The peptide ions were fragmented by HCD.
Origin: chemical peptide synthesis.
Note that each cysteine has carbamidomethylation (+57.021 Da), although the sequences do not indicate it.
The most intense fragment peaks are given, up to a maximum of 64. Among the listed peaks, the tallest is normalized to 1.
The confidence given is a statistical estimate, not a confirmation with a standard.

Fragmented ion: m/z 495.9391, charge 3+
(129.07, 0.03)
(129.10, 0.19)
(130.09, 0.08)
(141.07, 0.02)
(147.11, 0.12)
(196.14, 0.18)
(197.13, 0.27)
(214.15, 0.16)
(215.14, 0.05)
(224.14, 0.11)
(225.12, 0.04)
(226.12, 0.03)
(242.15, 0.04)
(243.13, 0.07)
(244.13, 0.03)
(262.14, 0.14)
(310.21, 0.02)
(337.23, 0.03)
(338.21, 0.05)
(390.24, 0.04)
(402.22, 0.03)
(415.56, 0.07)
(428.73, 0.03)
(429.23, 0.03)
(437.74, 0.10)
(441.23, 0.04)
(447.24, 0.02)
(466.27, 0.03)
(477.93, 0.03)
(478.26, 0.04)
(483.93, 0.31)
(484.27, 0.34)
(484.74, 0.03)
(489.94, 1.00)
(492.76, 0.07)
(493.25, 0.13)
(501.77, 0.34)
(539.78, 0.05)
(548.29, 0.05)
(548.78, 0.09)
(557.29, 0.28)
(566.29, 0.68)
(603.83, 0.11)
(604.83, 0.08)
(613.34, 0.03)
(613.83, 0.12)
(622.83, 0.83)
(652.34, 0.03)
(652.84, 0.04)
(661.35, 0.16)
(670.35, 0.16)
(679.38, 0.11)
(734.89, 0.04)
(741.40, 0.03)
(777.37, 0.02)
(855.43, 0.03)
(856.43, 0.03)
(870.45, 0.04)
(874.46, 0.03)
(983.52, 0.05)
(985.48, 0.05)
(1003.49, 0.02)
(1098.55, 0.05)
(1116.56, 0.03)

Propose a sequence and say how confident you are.
#1 QLLEQARQEKDK - secure

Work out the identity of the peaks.
y1+: 147.11
y2+: 262.14
y3+: 390.24
y6++: 402.22
y7++: 437.74
y8++: 501.77
y9++: 566.29
y10++: 622.83
y10+++: 415.56
y11++: 679.38
b2+: 242.15
b8++: 484.27
b11++: 670.35
y1-H2O+: 129.10
y1-NH3+: 130.09
y2-H2O+: 244.13
y7-H2O++: 428.73
y7-NH3++: 429.23
y8-H2O++: 492.76
y8-NH3++: 493.25
y9-H2O++: 557.29
y10-H2O++: 613.83
b2-H2O+: 224.14
b2-NH3+: 225.12
b3-H2O+: 337.23
b3-NH3+: 338.21
b4-H2O+: 466.27
b9-H2O++: 539.78
b10-H2O++: 603.83
b11-H2O++: 661.35
a2+: 214.15
prec-H2O+++: 489.94
internal-LE-CO: 215.14
internal-LE: 243.13